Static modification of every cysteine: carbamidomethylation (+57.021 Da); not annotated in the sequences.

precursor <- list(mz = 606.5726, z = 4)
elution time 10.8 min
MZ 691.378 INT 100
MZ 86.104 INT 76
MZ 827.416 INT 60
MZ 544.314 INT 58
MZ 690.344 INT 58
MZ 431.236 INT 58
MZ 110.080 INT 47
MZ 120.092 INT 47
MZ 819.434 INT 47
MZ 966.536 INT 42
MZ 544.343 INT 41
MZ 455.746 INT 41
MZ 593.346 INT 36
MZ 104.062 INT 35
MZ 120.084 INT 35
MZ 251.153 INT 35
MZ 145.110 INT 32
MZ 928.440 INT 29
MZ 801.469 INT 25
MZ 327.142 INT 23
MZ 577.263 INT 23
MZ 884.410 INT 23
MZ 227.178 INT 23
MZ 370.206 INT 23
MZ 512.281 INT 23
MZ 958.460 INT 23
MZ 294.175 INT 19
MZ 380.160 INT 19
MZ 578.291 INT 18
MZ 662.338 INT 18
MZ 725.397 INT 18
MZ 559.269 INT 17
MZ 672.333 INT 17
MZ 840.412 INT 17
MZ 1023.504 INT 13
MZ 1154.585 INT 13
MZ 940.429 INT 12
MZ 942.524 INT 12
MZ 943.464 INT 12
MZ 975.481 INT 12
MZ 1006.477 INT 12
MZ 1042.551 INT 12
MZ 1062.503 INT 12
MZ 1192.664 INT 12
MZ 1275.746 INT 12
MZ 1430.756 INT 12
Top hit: ATMPDNLHLHTLLFQFLQQR
Certainty: very likely
Close rivals: n/a
Modifications: none
Theoretical neutral mass: 2422.2580 Da
Mass error: +1.4 ppm
Matched intensity: 30%
Backbone bonds with an ion: 6 of 19
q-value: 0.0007
Labelled peaks: 370.21 [LQQ internal], 431.24 [y3], 544.31 [y4], 577.26 [PDNLH internal], 578.29 [b15 3+], 690.34 [PDNLHL internal], 691.38 [y5], 819.43 [y6], 1192.66 [y9], 1430.76 [y11]

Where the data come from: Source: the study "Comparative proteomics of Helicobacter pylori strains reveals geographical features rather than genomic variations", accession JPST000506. Protein digestion was performed with trypsin.